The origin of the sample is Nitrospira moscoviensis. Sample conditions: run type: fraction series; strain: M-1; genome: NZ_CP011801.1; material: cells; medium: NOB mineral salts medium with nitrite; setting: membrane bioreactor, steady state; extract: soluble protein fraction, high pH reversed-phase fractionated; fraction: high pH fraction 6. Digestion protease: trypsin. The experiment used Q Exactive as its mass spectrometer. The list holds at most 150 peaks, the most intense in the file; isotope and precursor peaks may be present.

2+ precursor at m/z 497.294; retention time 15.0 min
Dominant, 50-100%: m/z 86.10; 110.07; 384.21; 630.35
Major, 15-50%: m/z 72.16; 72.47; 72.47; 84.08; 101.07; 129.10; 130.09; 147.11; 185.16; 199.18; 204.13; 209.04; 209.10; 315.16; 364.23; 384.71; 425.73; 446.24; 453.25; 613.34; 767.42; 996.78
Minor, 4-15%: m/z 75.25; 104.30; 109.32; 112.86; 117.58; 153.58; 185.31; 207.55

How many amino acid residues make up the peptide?
Length: 9 residues.

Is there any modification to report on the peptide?
None to report.

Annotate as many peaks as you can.
imm K-17 84.08, imm L/I 86.10, imm Q 101.07, imm H 110.07, y1-18 129.10, y1-17 130.09, y1 147.11, a2 199.18, y2 204.13, HA internal 209.10, y3-17 315.16, b3 364.23, y7^2 384.21, y7^2 isotope 384.71, y4 446.24, y6-17 613.34, y6 630.35, y7 767.42

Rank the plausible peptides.
- LLHALNQGK, probability 99%

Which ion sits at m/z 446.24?
m/z 446.24 corresponds to y4, i.e. the last 4 residues (NQGK), charge 1+.

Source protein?
Uncharacterized protein (NITMOv2_1058, A0A0K2G9F8), residues 59 to 67.